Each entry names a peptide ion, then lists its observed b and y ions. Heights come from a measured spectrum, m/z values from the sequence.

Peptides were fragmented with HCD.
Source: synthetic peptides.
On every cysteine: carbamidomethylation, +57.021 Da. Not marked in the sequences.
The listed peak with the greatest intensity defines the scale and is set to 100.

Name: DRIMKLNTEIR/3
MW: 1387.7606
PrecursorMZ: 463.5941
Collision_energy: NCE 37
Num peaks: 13
175.119 100 y1
272.135 12 b2
288.203 38 y2
379.223 9 b6(2+)
385.219 11 b3
417.246 14 y3
502.781 2 y8(2+)
516.260 20 b4
518.293 25 y4
632.336 38 y5
644.355 31 b5
745.420 13 y6
757.439 3 b6

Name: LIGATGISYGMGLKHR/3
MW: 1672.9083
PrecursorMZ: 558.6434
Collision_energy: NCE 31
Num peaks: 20
175.119 13 y1
227.175 21 b2
284.197 8 b3
312.178 12 y2
399.724 3 y7(2+)
440.273 6 y3
481.255 6 y8(2+)
524.771 17 y9(2+)
581.313 6 y10(2+)
609.824 20 y11(2+)
660.348 28 y12(2+)
695.867 9 y13(2+)
724.377 100 y14(2+)
741.419 7 y6
780.919 14 y15(2+)
798.440 25 y7
961.504 15 y8
1048.536 37 y9
1161.620 4 y10
1218.641 5 y11

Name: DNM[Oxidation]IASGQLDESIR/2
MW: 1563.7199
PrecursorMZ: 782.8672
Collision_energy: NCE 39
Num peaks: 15
175.119 31 y1
230.077 57 b2
288.203 6 y2
375.235 25 y3
377.113 100 b3
490.197 3 b4
504.278 54 y4
561.234 1 b5
619.305 14 y5
732.389 13 y6
860.447 6 y7
917.469 27 y8
1004.501 56 y9
1075.538 77 y10
1188.622 18 y11

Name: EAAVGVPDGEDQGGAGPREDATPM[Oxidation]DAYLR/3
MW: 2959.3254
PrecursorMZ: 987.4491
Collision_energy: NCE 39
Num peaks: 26
175.119 51 y1
201.087 57 b2
272.124 48 b3
288.203 8 y2
371.193 3 b4
428.214 24 b5
441.213 1 y7(2+)
451.266 5 y3
522.303 100 y4
527.282 2 b6
624.335 1 b7
637.330 6 y5
796.384 1 b9
868.407 5 y16(2+)
881.419 2 y7
960.947 3 y18(2+)
982.466 1 y8
1040.453 2 b11
1040.464 2 b22(2+)
1053.503 2 y9
1111.493 3 y21(2+)
1168.512 1 b12
1168.530 1 y10
1169.006 1 y22(2+)
1217.532 2 y23(2+)
1295.577 1 y25(2+)

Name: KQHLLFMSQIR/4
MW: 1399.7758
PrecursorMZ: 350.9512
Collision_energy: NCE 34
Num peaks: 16
132.078 22 b3(3+)
144.605 1 y2(2+)
175.119 100 y1
254.156 6 b4(2+)
257.161 2 b2
288.203 64 y2
310.698 23 b5(2+)
382.215 4 y9(3+)
384.232 34 b6(2+)
394.220 16 b3
416.262 22 y3
503.294 21 y4
504.289 5 y8(2+)
507.304 21 b4
620.388 19 b5
767.456 9 b6

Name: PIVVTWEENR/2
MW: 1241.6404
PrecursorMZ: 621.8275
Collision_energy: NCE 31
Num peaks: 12
175.119 37 y1
211.144 100 b2
289.162 9 y2
310.213 45 b3
409.281 11 b4
418.204 9 y3
467.225 9 y7(2+)
547.247 10 y4
733.326 31 y5
834.374 67 y6
933.442 58 y7
1032.511 81 y8

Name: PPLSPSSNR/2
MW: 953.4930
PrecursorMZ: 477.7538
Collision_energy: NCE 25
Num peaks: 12
175.119 6 y1
195.113 6 b2
280.643 4 y5(2+)
308.197 8 b3
324.159 4 y6(2+)
380.701 2 y7(2+)
395.229 8 b4
429.227 100 y8(2+)
560.279 25 y5
647.311 28 y6
760.395 15 y7
857.448 31 y8

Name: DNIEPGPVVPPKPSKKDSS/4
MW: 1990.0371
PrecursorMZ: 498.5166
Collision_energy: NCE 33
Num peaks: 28
106.050 2 y1
193.082 1 y2
230.077 22 b2
308.109 1 y3
343.161 7 b3
357.533 7 y10(3+)
374.695 6 y7(2+)
436.204 2 y4
438.743 2 y8(2+)
455.929 8 y13(3+)
472.204 7 b4
487.269 9 y9(2+)
507.287 15 y15(3+)
535.796 100 y10(2+)
564.299 1 y5
585.330 16 y11(2+)
626.278 8 b6
634.864 2 y12(2+)
651.331 1 y6
683.390 5 y13(2+)
711.901 6 y14(2+)
723.331 2 b7
748.384 15 y7
760.428 4 y15(2+)
822.399 2 b8
876.479 2 y8
973.531 6 y9
1070.584 7 y10

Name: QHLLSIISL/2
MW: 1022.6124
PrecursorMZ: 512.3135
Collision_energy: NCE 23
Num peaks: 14
132.102 16 y1
219.134 100 y2
266.125 2 b2
332.218 10 y3
346.708 2 b6(2+)
379.209 3 b3
403.250 11 b7(2+)
445.302 1 y4
446.766 14 b8(2+)
492.293 5 b4
579.325 5 b5
692.409 42 b6
805.493 74 b7
892.525 13 b8

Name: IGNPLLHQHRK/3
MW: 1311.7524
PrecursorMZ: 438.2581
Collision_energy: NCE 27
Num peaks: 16
147.113 4 y1
171.113 12 b2
285.156 4 b3
303.214 2 y2
353.199 4 y5(2+)
382.208 2 b4
409.741 5 y6(2+)
440.273 5 y3
466.283 4 y7(2+)
495.293 1 b5
514.809 67 y8(2+)
568.331 5 y4
571.831 28 y9(2+)
600.341 100 y10(2+)
705.390 13 y5
818.474 6 y6

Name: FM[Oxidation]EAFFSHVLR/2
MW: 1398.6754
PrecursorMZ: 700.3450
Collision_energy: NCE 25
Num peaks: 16
175.119 42 y1
288.203 23 y2
295.111 60 b2
387.271 11 y3
424.154 39 b3
495.191 41 b4
524.330 20 y4
553.293 23 y9(2+)
611.362 60 y5
626.811 30 y10(2+)
642.259 12 b5
758.431 75 y6
905.499 84 y7
976.536 43 y8
1105.579 100 y9
1225.571 11 b10

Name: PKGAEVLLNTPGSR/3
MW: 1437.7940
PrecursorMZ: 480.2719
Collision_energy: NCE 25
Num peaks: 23
175.119 8 y1
208.616 20 y4(2+)
226.155 7 b2
259.140 5 y5(2+)
291.666 5 b6(2+)
316.162 5 y6(2+)
319.172 8 y3
348.208 14 b7(2+)
404.750 12 b8(2+)
416.225 100 y4
461.771 12 b9(2+)
483.256 7 b5
512.295 19 b10(2+)
517.273 25 y5
543.301 8 y10(2+)
582.325 30 b6
589.332 16 b12(2+)
607.330 8 y12(2+)
631.316 61 y6
695.409 62 b7
744.400 20 y7
808.493 13 b8
922.536 9 b9

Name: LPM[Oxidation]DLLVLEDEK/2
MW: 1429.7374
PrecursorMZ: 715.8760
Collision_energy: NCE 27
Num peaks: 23
147.113 4 y1
211.144 5 b2
276.155 10 y2
358.180 1 b3
391.182 5 y3
473.206 7 b4
520.225 6 y4
586.291 8 b5
610.808 3 y10(2+)
633.309 12 y5
659.334 100 y11(2+)
699.375 5 b6
732.377 12 y6
798.443 5 b7
845.461 11 y7
911.527 2 b8
958.546 4 y8
1040.570 1 b9
1073.573 8 y9
1155.597 3 b10
1220.608 9 y10
1284.639 1 b11
1317.661 2 y11

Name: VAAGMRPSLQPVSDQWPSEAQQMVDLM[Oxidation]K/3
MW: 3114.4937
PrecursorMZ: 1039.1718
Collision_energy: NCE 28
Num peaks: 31
147.113 9 y1
171.113 5 b2
242.150 6 b3
294.148 12 y2
407.232 8 y3
506.274 8 b10(2+)
522.259 24 y4
554.800 5 b11(2+)
586.313 17 b6
621.328 8 y5
696.828 23 y12(2+)
705.364 5 b14(2+)
752.368 9 y6
769.393 10 b15(2+)
770.398 8 b8
789.868 9 y13(2+)
862.433 25 b16(2+)
880.427 10 y7
883.482 15 b9
1008.485 10 y8
1011.540 100 b10
1079.522 13 y9
1207.662 22 b12
1294.694 6 b13
1297.628 5 b24(2+)
1392.650 60 y12
1409.721 25 b14
1411.684 7 b26(2+)
1537.779 33 b15
1578.729 7 y13
1723.858 17 b16